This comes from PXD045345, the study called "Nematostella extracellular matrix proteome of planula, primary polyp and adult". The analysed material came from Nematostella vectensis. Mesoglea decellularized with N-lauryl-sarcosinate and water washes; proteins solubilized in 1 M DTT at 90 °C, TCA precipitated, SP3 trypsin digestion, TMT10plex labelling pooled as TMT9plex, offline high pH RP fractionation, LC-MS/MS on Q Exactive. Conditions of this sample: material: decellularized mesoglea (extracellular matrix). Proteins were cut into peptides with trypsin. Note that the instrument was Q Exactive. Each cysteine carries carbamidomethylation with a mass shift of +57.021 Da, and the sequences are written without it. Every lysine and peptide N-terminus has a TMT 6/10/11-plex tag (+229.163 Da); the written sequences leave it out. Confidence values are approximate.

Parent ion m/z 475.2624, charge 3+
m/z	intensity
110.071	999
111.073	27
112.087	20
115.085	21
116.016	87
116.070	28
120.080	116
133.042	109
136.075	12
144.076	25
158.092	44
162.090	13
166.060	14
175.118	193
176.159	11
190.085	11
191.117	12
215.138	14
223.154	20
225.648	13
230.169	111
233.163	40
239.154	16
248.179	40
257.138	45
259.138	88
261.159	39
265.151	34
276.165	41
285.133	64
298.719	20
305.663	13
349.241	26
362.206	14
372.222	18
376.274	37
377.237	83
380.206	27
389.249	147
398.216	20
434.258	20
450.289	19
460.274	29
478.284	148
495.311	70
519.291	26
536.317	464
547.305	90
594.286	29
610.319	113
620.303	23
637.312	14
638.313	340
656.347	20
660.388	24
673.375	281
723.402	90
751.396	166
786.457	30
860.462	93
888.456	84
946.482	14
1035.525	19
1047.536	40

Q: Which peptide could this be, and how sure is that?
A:
  FTCLHFLTR (0.99)

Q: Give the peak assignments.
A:
ion	m/z
H immonium	110.071
H immonium iso1	111.073
R-NH3 immonium	112.087
F immonium	120.080
C(cam) immonium	133.042
y1-NH3	158.092
y1	175.118
internal LT	215.138
tag ion	230.169
internal FL-CO	233.163
internal HF-CO	257.138
y2-NH3	259.138
internal FL	261.159
y2	276.165
internal HF	285.133
a1	349.241
internal FLT	362.206
y3-NH3	372.222
b1	377.237
y3	389.249
internal LHF	398.216
a2	450.289
b2-H2O	460.274
b2	478.284
y4-NH3	519.291
y4	536.317
a3	610.319
b3-H2O	620.303
b3	638.313
y5-NH3	656.347
y5	673.375
a4	723.402
b4	751.396
y6	786.457
a5	860.462
b5	888.456
y7	946.482
b6	1035.525
y8	1047.536

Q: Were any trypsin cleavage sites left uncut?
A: No site was missed.